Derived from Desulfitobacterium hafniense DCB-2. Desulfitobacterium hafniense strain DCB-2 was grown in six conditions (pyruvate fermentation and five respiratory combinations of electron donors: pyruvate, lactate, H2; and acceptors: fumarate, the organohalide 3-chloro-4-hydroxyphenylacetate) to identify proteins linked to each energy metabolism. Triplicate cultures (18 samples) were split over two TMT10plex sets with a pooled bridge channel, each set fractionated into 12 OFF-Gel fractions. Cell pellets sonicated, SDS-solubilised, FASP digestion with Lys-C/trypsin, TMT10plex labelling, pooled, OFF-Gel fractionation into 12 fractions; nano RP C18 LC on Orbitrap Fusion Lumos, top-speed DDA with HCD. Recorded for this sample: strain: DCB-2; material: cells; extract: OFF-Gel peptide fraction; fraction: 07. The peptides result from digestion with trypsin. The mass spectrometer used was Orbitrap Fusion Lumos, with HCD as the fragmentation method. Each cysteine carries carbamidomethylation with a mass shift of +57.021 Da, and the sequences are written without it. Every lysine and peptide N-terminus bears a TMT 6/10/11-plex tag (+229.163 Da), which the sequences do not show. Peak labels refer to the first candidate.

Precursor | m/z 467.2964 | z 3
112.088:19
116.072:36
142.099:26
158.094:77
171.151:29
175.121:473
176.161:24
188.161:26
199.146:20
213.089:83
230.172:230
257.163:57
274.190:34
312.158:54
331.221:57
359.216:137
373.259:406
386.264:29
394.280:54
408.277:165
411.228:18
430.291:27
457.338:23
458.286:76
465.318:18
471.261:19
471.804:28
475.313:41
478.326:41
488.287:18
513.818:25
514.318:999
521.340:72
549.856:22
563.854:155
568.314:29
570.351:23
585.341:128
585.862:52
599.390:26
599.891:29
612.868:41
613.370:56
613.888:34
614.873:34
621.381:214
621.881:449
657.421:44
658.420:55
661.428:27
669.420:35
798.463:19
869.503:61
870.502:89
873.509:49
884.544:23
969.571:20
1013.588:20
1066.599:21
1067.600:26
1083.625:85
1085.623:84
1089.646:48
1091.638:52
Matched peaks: 112.088 -> imm. R-17; 158.094 -> y1-17; 171.151 -> internal VV-28; 175.121 -> y1; 199.146 -> internal VV; 213.089 -> internal PD; 230.172 -> cleaved tag; 257.163 -> y2-17; 274.190 -> y2; 312.158 -> internal PDV; 331.221 -> a1; 359.216 -> b1; 373.259 -> y3; 408.277 -> b3^2; 411.228 -> internal PDVV; 430.291 -> a2; 457.338 -> internal VK; 458.286 -> b2; 471.261 -> y4-17; 471.804 -> y6^2; 488.287 -> y4; 514.318 -> b5^2; 521.340 -> y7^2; 563.854 -> b6^2; 568.314 -> y5-17; 570.351 -> internal KPD; 585.341 -> y5; 669.420 -> internal VKPD
Candidate sequences: {"EVKPDVVR": 0.99}
PTMs: only the fixed ones
Theoretical neutral mass: 1398.8600 Da
Mass error: +5.2 ppm
Share of listed intensity explained: 64%
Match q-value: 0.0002
Source protein: Phosphoesterase RecJ domain protein (Dhaf_3674, B8FR04)
Position in protein: 263-270
Species: Desulfitobacterium hafniense
Measured neutral mass: 1398.867 Da